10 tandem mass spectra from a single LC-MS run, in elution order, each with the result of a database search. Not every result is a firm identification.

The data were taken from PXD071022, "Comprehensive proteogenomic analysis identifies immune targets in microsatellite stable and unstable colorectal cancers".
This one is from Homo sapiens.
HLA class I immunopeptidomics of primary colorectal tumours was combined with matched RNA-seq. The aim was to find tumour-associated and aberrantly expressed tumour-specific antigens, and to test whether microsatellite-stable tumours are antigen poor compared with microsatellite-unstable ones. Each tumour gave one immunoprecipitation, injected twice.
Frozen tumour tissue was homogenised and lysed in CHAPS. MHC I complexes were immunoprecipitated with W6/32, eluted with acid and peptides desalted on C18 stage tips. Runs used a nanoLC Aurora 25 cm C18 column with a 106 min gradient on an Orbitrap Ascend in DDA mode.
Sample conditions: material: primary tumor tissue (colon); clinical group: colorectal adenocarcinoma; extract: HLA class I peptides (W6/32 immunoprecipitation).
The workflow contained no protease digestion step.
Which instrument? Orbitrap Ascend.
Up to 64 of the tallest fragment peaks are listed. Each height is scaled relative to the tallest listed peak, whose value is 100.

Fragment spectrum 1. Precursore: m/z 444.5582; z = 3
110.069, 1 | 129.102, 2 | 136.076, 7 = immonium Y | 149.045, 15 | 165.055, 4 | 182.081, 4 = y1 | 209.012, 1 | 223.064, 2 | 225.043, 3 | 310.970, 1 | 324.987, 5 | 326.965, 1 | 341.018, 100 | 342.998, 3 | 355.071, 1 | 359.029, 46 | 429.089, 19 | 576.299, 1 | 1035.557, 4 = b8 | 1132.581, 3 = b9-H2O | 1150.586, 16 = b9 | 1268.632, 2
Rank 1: RKKYKDESDY (prob. 0.60)

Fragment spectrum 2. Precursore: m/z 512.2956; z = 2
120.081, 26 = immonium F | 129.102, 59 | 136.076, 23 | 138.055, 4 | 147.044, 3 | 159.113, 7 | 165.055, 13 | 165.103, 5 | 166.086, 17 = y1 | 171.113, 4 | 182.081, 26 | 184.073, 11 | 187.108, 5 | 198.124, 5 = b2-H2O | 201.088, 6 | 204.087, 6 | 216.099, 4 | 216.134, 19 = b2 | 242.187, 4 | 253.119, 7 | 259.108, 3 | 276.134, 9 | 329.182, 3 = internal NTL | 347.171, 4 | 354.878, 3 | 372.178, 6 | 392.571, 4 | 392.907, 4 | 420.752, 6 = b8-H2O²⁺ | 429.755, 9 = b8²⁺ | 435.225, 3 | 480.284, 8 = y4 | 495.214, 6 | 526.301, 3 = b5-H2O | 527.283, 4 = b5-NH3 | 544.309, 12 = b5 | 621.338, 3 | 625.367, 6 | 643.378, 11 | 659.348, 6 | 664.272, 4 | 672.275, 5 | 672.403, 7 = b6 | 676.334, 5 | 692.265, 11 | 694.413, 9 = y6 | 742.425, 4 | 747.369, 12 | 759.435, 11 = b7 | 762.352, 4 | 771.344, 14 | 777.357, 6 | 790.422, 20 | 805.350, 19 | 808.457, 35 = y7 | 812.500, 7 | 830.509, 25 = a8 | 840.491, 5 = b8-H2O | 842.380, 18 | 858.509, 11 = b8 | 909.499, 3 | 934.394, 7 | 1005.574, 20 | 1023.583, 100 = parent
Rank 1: SKNTLKSVF (prob. 0.99)
Elemental formula: C46H78N12O14; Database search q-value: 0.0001

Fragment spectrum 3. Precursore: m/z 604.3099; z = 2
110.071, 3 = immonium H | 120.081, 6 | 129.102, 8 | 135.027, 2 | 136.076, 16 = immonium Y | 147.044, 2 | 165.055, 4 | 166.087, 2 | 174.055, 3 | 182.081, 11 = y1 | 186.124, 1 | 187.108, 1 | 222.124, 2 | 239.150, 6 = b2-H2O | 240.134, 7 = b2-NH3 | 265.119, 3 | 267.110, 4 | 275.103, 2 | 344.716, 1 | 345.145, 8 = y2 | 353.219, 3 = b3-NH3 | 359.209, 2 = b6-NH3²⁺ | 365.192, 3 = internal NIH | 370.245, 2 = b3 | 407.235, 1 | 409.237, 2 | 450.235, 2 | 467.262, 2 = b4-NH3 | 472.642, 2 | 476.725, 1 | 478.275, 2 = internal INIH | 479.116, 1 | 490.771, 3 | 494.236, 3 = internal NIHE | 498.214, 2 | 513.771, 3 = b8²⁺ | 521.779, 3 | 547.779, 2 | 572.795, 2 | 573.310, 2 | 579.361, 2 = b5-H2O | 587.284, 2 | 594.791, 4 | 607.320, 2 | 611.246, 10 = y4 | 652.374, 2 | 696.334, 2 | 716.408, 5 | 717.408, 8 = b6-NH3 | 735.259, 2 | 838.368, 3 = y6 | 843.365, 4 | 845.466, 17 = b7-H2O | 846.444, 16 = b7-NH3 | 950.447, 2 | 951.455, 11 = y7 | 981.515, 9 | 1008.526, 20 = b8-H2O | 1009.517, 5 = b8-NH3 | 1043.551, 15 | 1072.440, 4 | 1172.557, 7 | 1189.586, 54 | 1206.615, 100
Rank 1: QKINIHEYY (prob. 0.99)
Elemental formula: C56H82N14O16; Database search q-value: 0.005

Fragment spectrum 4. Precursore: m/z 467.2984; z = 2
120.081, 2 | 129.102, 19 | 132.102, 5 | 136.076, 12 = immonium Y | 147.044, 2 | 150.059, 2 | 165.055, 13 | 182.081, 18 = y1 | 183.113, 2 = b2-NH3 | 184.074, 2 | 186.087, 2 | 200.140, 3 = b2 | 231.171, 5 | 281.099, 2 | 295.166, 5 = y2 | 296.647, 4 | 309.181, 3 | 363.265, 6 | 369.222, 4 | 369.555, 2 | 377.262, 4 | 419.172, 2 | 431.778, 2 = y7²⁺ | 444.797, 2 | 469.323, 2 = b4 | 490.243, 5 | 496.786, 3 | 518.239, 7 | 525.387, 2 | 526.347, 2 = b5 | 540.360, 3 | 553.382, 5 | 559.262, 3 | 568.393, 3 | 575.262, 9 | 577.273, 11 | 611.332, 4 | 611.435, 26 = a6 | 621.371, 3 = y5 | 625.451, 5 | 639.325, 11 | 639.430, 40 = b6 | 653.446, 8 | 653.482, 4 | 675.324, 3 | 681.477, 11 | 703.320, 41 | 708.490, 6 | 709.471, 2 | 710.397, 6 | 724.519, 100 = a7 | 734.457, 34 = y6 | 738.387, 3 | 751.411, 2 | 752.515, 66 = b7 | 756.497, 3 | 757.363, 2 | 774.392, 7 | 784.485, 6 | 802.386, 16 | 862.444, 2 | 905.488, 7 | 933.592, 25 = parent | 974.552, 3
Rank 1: AKLRGLIY (prob. 0.99)
Elemental formula: C44H76N12O10; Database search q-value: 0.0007

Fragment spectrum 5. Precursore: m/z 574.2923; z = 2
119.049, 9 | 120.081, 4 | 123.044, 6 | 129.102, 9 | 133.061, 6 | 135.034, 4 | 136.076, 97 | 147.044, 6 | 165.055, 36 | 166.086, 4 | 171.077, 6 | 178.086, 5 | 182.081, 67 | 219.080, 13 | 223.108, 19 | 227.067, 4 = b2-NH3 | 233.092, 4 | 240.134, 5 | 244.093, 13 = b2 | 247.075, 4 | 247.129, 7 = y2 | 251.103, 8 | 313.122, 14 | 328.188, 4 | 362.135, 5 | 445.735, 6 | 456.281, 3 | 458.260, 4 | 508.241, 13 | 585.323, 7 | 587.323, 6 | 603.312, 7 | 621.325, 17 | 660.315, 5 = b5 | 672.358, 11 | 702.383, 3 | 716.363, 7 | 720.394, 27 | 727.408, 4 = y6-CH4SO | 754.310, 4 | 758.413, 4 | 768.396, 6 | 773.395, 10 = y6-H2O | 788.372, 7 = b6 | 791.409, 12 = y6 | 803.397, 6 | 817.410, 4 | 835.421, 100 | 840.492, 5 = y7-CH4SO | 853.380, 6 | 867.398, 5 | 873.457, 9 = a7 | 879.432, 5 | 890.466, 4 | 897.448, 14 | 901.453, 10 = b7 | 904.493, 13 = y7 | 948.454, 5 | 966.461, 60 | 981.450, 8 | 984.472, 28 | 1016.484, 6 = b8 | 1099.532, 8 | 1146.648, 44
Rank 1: DQLM(ox)RQLDL (prob. 0.90)
Elemental formula: C47H82N14O17S; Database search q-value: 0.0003
Likely co-fragmented peptide: YSEKIVDMY [z=2] - y1 182.08, b2 251.10, y2 313.12, b4 508.24, b5 621.33, b6 720.39, y6 768.40, b7 835.42, b8 966.46, y8 984.47

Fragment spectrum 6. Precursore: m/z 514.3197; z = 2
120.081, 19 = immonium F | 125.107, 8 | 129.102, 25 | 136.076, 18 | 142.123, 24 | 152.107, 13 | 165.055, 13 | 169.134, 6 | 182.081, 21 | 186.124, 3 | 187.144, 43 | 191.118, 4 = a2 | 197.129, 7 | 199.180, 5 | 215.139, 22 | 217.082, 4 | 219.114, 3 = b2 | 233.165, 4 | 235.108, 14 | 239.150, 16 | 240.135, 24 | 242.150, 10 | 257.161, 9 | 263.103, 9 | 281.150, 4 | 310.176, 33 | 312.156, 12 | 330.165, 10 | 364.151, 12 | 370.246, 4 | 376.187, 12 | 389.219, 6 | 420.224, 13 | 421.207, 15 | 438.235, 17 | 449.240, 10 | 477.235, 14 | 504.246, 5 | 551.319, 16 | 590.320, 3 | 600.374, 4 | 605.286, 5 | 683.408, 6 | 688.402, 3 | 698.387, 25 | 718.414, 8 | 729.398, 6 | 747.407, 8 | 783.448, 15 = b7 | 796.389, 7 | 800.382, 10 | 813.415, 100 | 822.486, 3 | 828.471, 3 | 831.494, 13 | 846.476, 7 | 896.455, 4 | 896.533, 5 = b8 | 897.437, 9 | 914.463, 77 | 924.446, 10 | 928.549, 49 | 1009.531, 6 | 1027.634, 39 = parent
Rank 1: FATKVVHLL (prob. 0.40) / VPLRRHHL (prob. 0.10)
More than one peptide fits the precursor and some of the fragments.
Likely co-fragmented peptide: LTDFIQKY [z=2] - y1 182.08, b2 215.14, y2 310.18, b3 330.17, y3 438.24, b4 477.24, y4 551.32, b5 590.32, y5 698.39, y6 813.42, b7 846.48, y7 914.46

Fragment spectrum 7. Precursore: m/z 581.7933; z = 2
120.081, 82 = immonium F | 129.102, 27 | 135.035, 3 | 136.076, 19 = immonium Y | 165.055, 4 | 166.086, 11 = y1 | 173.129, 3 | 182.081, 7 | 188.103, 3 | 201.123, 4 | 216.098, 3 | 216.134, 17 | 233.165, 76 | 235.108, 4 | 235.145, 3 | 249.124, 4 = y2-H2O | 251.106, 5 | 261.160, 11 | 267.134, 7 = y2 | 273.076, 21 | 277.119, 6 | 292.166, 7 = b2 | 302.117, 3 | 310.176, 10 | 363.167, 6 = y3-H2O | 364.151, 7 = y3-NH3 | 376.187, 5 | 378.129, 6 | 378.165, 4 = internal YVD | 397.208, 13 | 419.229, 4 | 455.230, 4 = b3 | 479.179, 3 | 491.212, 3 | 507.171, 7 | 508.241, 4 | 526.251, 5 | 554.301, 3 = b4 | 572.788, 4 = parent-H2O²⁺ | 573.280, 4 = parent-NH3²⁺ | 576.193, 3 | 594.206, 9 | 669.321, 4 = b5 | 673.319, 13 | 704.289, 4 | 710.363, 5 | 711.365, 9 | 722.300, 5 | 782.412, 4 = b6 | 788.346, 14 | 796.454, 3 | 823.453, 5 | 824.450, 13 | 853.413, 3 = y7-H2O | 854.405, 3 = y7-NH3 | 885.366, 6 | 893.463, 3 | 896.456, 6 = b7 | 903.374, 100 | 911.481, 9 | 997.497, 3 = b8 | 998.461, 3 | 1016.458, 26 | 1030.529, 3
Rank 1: YKYVDINTF (prob. 0.99)
Elemental formula: C56H79N11O16; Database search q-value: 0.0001
Likely co-fragmented peptide: FLDDFESKY [z=2] - y1 182.08, b2 261.16, y2 310.18, b3 376.19, y3 397.21, b4 491.21, y4 526.25, y5 673.32, y6 788.35, y7 903.37, y8 1016.46

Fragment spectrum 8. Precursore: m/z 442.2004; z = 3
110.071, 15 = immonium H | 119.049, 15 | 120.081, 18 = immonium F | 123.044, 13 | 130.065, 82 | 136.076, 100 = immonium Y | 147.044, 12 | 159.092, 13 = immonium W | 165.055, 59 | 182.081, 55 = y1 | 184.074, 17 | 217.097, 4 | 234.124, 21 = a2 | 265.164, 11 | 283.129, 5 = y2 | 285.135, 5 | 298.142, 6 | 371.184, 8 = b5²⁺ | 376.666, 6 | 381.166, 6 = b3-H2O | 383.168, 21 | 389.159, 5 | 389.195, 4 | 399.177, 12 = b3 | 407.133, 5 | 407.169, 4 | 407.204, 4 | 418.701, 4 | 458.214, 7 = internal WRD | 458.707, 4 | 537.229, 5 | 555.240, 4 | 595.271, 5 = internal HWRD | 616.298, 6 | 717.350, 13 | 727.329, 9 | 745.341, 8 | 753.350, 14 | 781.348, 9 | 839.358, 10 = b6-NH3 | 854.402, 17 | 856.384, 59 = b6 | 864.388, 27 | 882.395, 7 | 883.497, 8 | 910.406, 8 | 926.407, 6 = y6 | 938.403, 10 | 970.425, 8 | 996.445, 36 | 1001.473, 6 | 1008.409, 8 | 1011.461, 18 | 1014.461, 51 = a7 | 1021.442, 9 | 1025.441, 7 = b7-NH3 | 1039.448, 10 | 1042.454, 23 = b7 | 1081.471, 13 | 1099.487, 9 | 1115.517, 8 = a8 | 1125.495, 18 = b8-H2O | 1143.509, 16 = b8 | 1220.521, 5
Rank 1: NFHWRDWTY (prob. 0.99)
Elemental formula: C64H77N17O15; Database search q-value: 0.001

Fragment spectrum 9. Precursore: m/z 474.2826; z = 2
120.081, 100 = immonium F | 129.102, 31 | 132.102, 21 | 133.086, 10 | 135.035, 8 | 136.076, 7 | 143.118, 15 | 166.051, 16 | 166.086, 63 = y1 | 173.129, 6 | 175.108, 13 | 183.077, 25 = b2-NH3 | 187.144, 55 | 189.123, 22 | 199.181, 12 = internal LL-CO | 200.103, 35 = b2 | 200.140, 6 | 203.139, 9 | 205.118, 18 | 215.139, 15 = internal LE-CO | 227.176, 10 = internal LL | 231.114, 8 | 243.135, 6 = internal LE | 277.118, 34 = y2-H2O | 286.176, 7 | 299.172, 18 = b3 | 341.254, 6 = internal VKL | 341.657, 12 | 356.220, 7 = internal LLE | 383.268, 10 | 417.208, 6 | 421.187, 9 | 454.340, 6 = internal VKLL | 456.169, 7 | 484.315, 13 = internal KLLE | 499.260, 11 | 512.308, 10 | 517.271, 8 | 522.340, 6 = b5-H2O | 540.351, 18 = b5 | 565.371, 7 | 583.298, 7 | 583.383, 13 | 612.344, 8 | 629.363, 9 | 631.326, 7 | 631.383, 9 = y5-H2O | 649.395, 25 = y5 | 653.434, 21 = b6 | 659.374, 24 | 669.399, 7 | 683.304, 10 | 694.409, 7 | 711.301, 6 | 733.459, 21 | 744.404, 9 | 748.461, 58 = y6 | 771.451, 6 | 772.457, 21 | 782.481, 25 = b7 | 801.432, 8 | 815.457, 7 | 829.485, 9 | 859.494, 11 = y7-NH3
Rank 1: AQVKLLEF (prob. 0.99)
Elemental formula: C45H74N10O12; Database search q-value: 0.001

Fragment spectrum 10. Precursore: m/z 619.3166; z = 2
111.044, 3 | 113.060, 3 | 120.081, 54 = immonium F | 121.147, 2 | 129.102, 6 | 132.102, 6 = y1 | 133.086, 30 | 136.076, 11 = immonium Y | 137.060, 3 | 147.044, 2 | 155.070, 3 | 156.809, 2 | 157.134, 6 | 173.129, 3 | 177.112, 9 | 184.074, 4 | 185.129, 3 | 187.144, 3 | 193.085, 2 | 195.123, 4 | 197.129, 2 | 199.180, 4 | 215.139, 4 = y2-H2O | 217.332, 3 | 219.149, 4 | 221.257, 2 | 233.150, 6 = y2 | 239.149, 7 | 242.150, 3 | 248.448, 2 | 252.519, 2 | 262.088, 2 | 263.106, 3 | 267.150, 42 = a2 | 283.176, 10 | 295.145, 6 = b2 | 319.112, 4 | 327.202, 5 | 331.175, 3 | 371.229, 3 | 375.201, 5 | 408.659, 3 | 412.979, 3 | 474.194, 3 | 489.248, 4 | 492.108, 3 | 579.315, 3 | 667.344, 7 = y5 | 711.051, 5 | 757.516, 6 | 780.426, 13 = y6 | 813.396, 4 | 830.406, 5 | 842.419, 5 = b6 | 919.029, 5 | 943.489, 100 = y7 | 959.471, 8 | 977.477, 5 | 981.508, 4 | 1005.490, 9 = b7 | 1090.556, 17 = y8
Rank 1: FFYIRDYTL (prob. 0.99)
Elemental formula: C62H84N12O15; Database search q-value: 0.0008